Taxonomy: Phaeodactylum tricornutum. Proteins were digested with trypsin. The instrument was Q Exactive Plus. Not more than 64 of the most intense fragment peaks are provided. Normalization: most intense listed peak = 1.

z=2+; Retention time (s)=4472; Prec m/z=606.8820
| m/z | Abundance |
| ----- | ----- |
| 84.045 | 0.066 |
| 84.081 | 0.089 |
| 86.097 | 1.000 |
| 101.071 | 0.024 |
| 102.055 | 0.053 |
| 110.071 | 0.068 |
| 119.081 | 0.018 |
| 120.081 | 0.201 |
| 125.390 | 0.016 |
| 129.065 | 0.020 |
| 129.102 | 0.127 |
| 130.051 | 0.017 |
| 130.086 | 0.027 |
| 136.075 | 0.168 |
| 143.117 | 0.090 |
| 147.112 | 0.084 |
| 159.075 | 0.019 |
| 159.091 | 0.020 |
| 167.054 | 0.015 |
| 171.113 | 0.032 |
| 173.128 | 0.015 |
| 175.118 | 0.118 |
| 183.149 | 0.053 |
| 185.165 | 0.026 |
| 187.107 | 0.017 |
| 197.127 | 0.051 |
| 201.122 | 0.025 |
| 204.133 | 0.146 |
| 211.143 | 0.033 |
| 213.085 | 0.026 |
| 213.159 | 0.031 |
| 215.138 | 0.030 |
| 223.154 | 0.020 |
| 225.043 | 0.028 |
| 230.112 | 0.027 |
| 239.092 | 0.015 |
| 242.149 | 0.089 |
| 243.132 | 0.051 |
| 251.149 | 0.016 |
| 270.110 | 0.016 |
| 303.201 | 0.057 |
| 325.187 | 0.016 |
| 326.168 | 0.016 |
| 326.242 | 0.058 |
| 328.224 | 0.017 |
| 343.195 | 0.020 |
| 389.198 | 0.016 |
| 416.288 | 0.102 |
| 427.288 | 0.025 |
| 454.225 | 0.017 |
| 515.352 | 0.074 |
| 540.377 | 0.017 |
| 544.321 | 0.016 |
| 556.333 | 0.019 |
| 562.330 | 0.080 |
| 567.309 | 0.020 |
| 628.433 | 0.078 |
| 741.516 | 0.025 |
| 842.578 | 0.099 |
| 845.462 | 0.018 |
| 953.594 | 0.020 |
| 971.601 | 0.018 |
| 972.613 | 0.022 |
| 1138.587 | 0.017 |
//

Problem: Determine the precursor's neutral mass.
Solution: The m/z less the proton mass (1.00728), all multiplied by 2, is 1211.749 Da.

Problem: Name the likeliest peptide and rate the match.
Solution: AGLETILVLVGK
Certainty: 99%

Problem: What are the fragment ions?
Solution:
- 86.097: imm L/I
- 204.133: y2
- 129.102: y1-H2O
- 416.288: y4
- 842.578: y8
- 143.117: internal GL-CO
- 84.081: imm K-NH3
- 242.149: b3
- 147.112: y1
- 628.433: y6
- 515.352: y5
- 84.045: imm E-H2O
- 326.242: internal ILV
- 303.201: y3
- 102.055: imm E
- 197.127: internal TI-H2O
- 243.132: internal LE
- 171.113: internal GL
- 213.159: internal LV
- 215.138: internal TI
- 130.086: y1-NH3
- 185.165: internal LV-CO
- 427.288: internal TILV
- 741.516: y7
- 101.071: a2
- 567.309: b6-H2O
- 129.065: b2
- 953.594: y9-H2O
- 971.601: y9
- 454.225: b5-H2O
- 187.107: y2-NH3
- 328.224: internal TIL